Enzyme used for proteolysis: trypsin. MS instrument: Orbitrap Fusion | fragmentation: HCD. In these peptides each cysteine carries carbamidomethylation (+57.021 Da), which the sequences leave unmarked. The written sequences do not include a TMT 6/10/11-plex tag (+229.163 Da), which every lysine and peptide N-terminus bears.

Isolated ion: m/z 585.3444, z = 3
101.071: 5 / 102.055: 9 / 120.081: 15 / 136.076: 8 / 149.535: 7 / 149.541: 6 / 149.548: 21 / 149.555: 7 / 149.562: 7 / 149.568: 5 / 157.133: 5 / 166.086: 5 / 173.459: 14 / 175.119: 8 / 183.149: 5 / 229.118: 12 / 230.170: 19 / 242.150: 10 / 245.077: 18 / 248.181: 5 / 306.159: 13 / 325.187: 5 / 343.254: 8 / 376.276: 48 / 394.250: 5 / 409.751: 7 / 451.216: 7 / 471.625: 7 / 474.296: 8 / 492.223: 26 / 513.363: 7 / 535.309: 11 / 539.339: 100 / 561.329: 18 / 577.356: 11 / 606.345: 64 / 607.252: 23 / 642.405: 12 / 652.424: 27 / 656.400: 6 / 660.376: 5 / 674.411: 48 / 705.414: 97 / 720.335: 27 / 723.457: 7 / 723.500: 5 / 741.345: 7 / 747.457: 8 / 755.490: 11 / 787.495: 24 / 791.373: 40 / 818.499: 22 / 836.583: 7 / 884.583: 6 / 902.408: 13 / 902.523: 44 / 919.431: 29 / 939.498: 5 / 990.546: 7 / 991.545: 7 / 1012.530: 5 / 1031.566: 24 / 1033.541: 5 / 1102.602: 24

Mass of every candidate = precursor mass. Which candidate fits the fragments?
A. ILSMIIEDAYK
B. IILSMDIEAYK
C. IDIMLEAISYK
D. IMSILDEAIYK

The answer is D. Ion types: b and y; matched: 5 for A, 5 for B, 3 for C and 12 for D.

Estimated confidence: 99%
What each peak is: immonium E at 102.055; immonium Y at 136.076; whole tag at 230.170; b1 at 343.254; y1 at 376.276; b2 at 474.296; y2 at 539.339; b3 at 561.329; y3 at 652.424; b4-18 at 656.400; b4 at 674.411; y4 at 723.457; b5 at 787.495; b6 at 902.523; b7 at 1031.566; b8 at 1102.602